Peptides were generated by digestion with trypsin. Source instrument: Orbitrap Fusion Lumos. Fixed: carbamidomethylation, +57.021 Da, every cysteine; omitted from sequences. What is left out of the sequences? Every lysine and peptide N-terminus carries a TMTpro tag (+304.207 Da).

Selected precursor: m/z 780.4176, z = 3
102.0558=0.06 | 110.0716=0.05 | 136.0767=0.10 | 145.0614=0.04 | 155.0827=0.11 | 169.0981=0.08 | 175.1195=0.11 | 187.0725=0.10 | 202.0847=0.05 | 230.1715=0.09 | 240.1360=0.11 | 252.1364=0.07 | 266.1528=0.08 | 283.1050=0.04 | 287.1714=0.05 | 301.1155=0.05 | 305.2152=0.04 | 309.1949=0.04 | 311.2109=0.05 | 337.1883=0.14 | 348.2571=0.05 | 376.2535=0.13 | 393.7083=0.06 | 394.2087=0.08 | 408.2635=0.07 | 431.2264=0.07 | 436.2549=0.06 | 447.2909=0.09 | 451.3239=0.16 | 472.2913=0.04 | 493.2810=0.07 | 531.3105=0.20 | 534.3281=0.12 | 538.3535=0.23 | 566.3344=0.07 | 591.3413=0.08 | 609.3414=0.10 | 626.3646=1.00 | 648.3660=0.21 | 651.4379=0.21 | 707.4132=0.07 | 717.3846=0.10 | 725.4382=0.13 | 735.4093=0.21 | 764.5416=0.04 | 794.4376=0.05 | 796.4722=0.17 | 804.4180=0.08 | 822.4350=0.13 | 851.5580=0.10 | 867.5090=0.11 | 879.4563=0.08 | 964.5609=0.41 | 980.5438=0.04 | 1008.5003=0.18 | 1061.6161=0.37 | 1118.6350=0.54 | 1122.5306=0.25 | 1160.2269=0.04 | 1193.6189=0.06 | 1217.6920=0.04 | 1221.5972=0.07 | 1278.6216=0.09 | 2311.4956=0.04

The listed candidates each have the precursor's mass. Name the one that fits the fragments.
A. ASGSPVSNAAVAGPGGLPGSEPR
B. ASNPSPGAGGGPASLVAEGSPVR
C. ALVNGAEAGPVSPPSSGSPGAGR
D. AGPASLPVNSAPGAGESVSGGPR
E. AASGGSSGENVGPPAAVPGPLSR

E (AASGGSSGENVGPPAAVPGPLSR). Tally of matched b and y ions: 3 for A, 2 for B, 2 for C, 2 for D and 23 for E.

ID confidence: 0.99
Peak identities:
626.3646	y6
1118.6350	y12
964.5609	y10
1061.6161	y11
1122.5306	b10
735.4093	b6
648.3660	b5
531.3105	y11++
1008.5003	b9
796.4722	y8
337.1883	internal-PPAA
822.4350	b7
376.2535	b1
725.4382	y7
534.3281	b3
155.0827	internal-GP
867.5090	y9
240.1360	internal-PAA
175.1195	y1
187.0725	internal-GE
609.3414	y6-NH3
717.3846	b6-H2O
447.2909	b2
1278.6216	b12
591.3413	b4
169.0981	internal-PA
879.4563	b8
266.1528	internal-PPA
804.4180	b7-H2O
493.2810	internal-PAAVPG
1221.5972	b11
707.4132	y7-H2O
252.1364	internal-GPP
102.0558	imm. E
1193.6189	a11
436.2549	internal-PPAAV
301.1155	internal-GEN
202.0847	internal-SGG
348.2571	a1
794.4376	a7
472.2913	y4
1217.6920	y13
145.0614	internal-SG
283.1050	internal-GEN-H2O
305.2152	whole tag